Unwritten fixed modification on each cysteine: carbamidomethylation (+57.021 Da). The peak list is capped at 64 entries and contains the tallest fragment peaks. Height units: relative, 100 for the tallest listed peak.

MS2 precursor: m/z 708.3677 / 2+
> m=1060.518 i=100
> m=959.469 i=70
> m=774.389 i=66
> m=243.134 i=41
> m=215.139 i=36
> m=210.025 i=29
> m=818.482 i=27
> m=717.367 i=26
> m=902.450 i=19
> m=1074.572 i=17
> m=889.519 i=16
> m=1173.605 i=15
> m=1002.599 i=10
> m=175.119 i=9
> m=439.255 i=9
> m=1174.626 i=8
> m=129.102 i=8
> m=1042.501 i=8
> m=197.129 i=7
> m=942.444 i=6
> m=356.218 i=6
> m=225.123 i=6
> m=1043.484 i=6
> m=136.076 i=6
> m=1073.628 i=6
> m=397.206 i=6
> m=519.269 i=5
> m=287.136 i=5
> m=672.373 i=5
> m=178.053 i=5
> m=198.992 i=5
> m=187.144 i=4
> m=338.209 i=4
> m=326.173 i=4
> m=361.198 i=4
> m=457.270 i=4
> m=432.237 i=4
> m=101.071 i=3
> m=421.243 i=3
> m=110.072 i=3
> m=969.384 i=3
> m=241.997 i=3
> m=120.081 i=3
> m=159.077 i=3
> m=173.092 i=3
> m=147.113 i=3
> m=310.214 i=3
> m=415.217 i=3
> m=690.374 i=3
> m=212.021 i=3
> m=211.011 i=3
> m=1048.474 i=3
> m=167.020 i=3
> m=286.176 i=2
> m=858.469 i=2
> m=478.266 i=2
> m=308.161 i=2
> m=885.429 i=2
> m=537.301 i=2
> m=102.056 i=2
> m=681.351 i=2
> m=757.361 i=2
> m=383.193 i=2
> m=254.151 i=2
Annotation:
y1: 175.119
y2: 361.198
y3: 432.237
y4: 519.269
y6: 717.367
y7: 774.389
y8: 902.450
y9: 959.469
y10: 1060.518
y11: 1173.605
b2: 243.134
b3: 356.218
b4: 457.270
y7-NH3: 757.361
y8-NH3: 885.429
y9-NH3: 942.444
y10-H2O: 1042.501
y10-NH3: 1043.484
b2-H2O: 225.123
b3-H2O: 338.209
b4-H2O: 439.255
b7-H2O: 681.351
a1: 102.056
a2: 215.139
internal TG: 159.077
internal TGQ: 287.136
imm Q: 101.071
Peptide candidates:
1. ELITGQGPTSAWR (0.99)
Modified residues: none; Elemental formula: C62H98N18O20; Calculated monoisotopic mass: 1414.7205 Da; Precursor mass error: +0.3 ppm; Explained intensity: 68%; Cleavages seen: 10 of 12; Source protein: DJ1/PfpI superfamily protein (ACA1_132860, L8GVK7); Residues: 226-238; Species: Acanthamoeba castellanii; Precursor neutral mass: 1414.721 Da

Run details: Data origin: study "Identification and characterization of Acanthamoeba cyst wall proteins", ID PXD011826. organism=Acanthamoeba castellanii str. Neff. Sample details: strain: Neff; material: purified mature cyst walls. For digestion, trypsin was used.